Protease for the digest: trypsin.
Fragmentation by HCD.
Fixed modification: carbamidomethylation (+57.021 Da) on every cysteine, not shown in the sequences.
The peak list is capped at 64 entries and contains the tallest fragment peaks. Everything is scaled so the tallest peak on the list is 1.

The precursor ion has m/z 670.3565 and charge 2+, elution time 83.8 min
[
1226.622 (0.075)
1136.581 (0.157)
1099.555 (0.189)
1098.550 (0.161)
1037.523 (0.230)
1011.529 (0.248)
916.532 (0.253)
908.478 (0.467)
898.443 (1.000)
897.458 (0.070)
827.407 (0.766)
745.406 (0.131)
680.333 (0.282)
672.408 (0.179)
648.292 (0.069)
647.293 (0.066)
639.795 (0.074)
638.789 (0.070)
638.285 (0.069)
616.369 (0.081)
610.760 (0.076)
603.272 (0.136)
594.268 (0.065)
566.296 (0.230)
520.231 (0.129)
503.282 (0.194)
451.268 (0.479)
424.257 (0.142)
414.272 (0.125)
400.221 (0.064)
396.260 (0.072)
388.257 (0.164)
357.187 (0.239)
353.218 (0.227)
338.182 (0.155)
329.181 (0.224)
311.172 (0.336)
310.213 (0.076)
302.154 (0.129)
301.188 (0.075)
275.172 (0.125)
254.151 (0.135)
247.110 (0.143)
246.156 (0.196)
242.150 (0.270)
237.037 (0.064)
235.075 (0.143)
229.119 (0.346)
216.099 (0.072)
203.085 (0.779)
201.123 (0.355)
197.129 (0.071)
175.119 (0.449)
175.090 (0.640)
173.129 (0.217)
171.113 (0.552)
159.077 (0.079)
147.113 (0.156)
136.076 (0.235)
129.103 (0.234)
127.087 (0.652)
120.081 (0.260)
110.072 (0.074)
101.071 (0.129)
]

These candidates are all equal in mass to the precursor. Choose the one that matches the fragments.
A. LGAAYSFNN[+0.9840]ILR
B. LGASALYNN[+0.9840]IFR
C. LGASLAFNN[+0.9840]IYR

LGASLAFNN[+0.9840]IYR, candidate C.

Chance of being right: 98%
Peak assignments:
Imm-F: 120.081
Imm-Y: 136.076
int(AS): 159.077
b(2): 171.113
int(SL-CO): 173.129
y(1): 175.119
int(SL): 201.123
int(GAS): 216.099
int(N[+0.9840]I): 229.119
b(3): 242.150
a(4): 301.188
b(4)-H2O: 311.172
b(4): 329.181
y(2): 338.182
b(5)-H2O: 424.257
y(3): 451.268
y(4): 566.296
y(5): 680.333
y(6): 827.407
y(7): 898.443
y(8): 1011.529
y(9): 1098.550
y(9)+i: 1099.555
y(11): 1226.622